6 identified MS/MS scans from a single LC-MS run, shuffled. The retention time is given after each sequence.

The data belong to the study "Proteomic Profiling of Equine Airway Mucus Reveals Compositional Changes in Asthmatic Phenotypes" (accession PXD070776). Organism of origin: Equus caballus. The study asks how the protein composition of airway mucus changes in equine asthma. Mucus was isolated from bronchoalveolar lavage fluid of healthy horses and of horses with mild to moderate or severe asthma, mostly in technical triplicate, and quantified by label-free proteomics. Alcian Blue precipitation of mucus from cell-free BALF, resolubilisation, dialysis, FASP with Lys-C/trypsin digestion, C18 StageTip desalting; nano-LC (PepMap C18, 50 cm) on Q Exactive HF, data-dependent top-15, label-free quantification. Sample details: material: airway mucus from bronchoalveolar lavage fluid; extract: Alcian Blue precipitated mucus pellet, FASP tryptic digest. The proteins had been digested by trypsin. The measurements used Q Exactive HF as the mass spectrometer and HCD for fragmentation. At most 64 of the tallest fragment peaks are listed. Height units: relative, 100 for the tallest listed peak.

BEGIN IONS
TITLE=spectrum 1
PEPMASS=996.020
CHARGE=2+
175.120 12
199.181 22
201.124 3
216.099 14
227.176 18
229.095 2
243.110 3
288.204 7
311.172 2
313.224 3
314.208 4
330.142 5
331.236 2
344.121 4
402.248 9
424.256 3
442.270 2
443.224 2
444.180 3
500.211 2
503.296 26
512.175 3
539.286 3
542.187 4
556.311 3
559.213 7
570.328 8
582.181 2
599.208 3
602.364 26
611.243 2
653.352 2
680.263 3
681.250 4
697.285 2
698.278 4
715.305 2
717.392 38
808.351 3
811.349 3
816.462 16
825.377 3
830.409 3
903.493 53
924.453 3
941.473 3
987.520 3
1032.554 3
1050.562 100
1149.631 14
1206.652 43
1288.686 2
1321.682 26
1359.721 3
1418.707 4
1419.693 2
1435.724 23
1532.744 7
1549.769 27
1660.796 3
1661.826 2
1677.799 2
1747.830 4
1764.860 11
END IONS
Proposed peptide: ILSQNNN(deam)GVFSVDVTNLR
Match confidence: 99%
Ion assignments:
y1	175.120
a2	199.181
int. LS	201.124
int. SQ	216.099
b2	227.176
int. NN	229.095
int. QN	243.110
y2	288.204
b3	314.208
int. SQN	330.142
int. NNN(deam)	344.121
y3	402.248
b4-H2O	424.256
b4	442.270
int. LSQN	443.224
y4	503.296
b5-NH3	539.286
b5	556.311
y5	602.364
y6	717.392
y7	816.462
b8-NH3	825.377
y15-H2O²⁺	830.409
y8	903.493
b9-NH3	924.453
b9	941.473
y9-H2O	1032.554
y9	1050.562
y10	1149.631
y11	1206.652
y12	1321.682
y13-NH3	1418.707
y13	1435.724
y14-NH3	1532.744
y14	1549.769
y15-NH3	1660.796
y16-NH3	1747.830
y16	1764.860
Recorded at 38.1 min

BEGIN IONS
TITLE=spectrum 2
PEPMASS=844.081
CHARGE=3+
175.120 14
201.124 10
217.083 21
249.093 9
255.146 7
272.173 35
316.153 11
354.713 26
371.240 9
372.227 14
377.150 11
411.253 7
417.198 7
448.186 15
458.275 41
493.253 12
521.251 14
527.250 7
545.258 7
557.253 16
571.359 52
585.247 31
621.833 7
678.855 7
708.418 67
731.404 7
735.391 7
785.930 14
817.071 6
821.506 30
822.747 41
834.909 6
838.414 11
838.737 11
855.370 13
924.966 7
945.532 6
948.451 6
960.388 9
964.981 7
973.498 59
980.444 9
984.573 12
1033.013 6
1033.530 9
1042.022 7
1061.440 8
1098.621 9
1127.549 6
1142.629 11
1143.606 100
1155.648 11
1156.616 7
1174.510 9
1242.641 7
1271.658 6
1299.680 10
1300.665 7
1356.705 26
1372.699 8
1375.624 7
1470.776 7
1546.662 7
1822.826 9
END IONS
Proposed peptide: TM(ox)QAHPYN(deam)TLGGSGNYLHLSVPR
Match confidence: 98%
Ion assignments:
y1	175.120
int. LS	201.124
int. N(deam)T	217.083
b2	249.093
y2-NH3	255.146
y2	272.173
y6²⁺	354.713
y3	371.240
b3	377.150
y7²⁺	411.253
b4	448.186
y4	458.275
b5-CH4SO	521.251
a5	557.253
y5	571.359
b5	585.247
y11²⁺	621.833
y13²⁺	678.855
y6	708.418
y14²⁺	735.391
y15²⁺	785.930
y7	821.506
precursor-CH4SO³⁺	822.747
y16-NH3²⁺	834.909
precursor-NH3³⁺	838.414
b16²⁺	855.370
y17²⁺	924.966
b8	960.388
y18-NH3²⁺	964.981
y18²⁺	973.498
b18²⁺	980.444
y8	984.573
y19-H2O²⁺	1033.013
y19²⁺	1042.022
b9	1061.440
y9	1098.621
y10	1155.648
b10	1174.510
y11	1242.641
y12	1299.680
y13	1356.705
b15	1546.662
b17	1822.826
Recorded at 28.6 min

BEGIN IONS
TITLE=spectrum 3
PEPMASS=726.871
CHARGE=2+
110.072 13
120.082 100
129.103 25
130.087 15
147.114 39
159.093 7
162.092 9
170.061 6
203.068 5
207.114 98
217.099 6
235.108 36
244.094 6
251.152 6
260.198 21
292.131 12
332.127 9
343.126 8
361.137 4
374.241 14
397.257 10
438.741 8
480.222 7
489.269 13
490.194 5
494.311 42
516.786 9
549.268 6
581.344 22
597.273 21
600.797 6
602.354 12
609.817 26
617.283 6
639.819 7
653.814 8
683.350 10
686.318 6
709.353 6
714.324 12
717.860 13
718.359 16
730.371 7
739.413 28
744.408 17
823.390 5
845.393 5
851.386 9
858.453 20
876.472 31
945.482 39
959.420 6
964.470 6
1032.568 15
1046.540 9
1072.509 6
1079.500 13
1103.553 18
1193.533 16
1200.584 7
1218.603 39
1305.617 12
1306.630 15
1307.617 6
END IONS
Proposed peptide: SFGEGVHHLDNLK
Match confidence: 99%
Ion assignments:
imm(H)	110.072
imm(F)	120.082
y1-H2O	129.103
y1-NH3	130.087
y1	147.114
a2	207.114
b2-H2O	217.099
b2	235.108
int. GEG	244.094
int. HL	251.152
y2	260.198
b3	292.131
y3	374.241
y7²⁺	438.741
int. HLDN	480.222
y4	489.269
y9²⁺	516.786
b11²⁺	597.273
y5	602.354
y11²⁺	609.817
b12²⁺	653.814
y12²⁺	683.350
b7	714.324
precursor-H2O²⁺	717.860
precursor-NH3²⁺	718.359
y6	739.413
a8	823.390
b8	851.386
y7	876.472
b9	964.470
y9	1032.568
b10	1079.500
b11	1193.533
b12	1306.630
Recorded at 20.4 min

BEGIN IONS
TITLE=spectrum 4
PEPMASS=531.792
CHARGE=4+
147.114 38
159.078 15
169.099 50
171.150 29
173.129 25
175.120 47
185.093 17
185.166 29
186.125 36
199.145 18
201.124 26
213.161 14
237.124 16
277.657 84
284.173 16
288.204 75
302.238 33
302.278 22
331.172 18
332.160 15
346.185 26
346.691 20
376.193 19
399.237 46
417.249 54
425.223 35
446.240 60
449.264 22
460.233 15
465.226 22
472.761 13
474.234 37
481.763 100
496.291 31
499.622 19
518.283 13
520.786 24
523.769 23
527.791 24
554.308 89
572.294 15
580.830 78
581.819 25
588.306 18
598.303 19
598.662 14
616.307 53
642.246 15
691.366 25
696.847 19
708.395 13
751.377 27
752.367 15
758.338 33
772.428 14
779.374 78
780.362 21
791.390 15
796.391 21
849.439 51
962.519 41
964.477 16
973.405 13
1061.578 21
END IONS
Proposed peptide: SSRPSTYK(cam)VVLGTHHELR
Match confidence: 90%
Ion assignments:
int. GT	159.078
int. VV-CO	171.150
y1	175.120
int. PS	185.093
int. VL-CO	185.166
int. VV	199.145
int. VL	213.161
y4²⁺	277.657
y2	288.204
b3	331.172
y5²⁺	346.185
y3-H2O	399.237
y3	417.249
y7²⁺	425.223
y11³⁺	449.264
y8-H2O²⁺	472.761
b8-NH3²⁺	474.234
y8²⁺	481.763
b9-NH3²⁺	523.769
y4	554.308
y10²⁺	580.830
b10²⁺	581.819
b6-H2O	598.303
y15³⁺	598.662
b6	616.307
y5	691.366
b13-H2O²⁺	708.395
a7	751.377
b7	779.374
y7	849.439
y8	962.519
b8	964.477
y9	1061.578
Recorded at 18.9 min

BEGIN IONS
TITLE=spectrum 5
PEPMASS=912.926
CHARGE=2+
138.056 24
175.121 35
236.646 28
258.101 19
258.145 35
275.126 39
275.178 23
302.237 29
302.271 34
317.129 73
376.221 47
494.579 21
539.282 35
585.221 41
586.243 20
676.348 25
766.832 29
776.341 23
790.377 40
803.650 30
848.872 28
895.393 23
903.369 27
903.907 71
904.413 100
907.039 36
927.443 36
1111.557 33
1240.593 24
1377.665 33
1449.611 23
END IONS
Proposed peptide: C(cam)GVMHEALHNHYTQK
Match confidence: 99%
Ion assignments:
y2-NH3	258.145
b3	317.129
y3	376.221
y4	539.282
b5	585.221
y5	676.348
b13-H2O²⁺	766.832
y6	790.377
precursor-H2O²⁺	903.907
precursor-NH3²⁺	904.413
y7	927.443
y9	1111.557
y10	1240.593
y11	1377.665
b12	1449.611
Recorded at 17.6 min

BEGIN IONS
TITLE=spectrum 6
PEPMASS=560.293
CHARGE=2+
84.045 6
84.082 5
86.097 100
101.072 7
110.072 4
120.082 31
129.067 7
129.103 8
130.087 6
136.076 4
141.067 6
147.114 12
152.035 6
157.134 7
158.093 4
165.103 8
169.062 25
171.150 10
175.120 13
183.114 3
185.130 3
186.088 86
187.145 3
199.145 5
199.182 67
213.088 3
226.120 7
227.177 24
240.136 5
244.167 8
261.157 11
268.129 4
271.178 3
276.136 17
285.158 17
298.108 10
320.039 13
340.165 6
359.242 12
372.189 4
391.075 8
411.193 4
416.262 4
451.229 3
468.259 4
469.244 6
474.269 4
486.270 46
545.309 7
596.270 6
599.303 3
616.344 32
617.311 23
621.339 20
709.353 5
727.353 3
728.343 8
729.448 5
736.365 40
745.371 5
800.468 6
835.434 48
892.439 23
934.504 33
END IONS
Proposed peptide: GQVVDFDAIR
Match confidence: 99%
Ion assignments:
imm(Q-NH3)	84.045
imm(L/I)	86.097
imm(Q)	101.072
imm(F)	120.082
int. AI-CO	157.134
a2	158.093
b2-NH3	169.062
int. VV-CO	171.150
y1	175.120
int. AI	185.130
b2	186.088
int. VV	199.145
b3-NH3	268.129
y2-NH3	271.178
b3	285.158
y3	359.242
y4	474.269
y5	621.339
y6	736.365
y7	835.434
y8	934.504
Recorded at 30.1 min